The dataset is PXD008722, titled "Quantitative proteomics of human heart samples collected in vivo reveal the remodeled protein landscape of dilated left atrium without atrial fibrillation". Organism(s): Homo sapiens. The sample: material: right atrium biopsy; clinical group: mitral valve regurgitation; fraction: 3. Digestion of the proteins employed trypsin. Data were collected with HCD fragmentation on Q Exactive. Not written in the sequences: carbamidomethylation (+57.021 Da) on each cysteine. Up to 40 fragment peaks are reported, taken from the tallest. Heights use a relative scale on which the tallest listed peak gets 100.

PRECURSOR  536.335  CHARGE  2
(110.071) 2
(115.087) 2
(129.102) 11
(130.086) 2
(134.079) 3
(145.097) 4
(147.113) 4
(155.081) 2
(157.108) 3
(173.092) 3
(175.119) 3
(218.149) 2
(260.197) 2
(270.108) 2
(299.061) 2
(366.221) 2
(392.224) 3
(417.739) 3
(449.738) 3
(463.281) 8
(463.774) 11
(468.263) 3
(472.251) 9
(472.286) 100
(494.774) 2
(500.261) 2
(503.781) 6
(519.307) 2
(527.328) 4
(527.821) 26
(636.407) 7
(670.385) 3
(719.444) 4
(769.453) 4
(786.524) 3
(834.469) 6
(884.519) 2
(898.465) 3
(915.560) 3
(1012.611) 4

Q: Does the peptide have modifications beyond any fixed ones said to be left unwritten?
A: No, nothing to report.

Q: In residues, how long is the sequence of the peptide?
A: It contains 9 residues.

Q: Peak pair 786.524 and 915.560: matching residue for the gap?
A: Delta = 129.036; match: glutamate (E) (residue mass 129.043).

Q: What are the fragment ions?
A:
| m/z | ion |
|---|---|
| 147.113 | y1 |
| 786.524 | y7 |
| 915.560 | y8 |
| 670.385 | b6 |
| 769.453 | b7 |
| 463.281 | b8^2+ |
| 129.102 | y1-18 |
| 130.086 | y1-17 |
| 527.328 | parent-18^2+ |
| 527.821 | parent-17^2+ |

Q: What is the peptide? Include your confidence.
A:
#1 REVITAVRK | 99%

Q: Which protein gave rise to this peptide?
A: Collagen alpha-3(VI) chain (COL6A3, P12111), residues 506 to 514.

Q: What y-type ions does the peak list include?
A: y1, y7 and y8.